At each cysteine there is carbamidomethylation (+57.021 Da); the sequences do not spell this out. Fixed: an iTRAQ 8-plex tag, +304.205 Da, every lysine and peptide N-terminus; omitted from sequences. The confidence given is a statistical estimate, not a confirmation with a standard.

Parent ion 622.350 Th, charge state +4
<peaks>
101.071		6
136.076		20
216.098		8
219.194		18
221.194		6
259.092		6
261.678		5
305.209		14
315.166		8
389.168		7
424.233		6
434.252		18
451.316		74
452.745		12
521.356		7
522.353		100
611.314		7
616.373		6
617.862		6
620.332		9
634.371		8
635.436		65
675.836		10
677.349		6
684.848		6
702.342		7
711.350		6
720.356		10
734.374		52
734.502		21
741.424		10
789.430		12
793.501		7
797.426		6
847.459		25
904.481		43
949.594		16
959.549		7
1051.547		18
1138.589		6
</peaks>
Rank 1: EWGGLGFSTQAVSQVLAK, probability 99%
Modifications: only the fixed ones
Molecular formula: C99[13C]14H180N28[15N]2O32
Calculated mass: 2485.3790 Da
Bonds covered: 12 of 17
Species: Phaeodactylum tricornutum
Neutral mass: 2485.371 Da
Order not shown by the fragments: S8-V12, S13-Q14
Explained peaks:
101.071  imm. Q
216.098  internal SQ
261.678  y2++
305.209  intact tag
315.166  internal VSQ
434.252  b1
451.316  y1
522.353  y2
620.332  b2
635.436  y3
677.349  b3
734.374  b4
734.502  y4
847.459  b5
904.481  b6
949.594  y6
1051.547  b7

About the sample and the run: Sampled organism(s): Phaeodactylum tricornutum. Conditions of this sample: material: cells. For digestion, trypsin was used. The instrument in this experiment was LTQ Orbitrap Velos.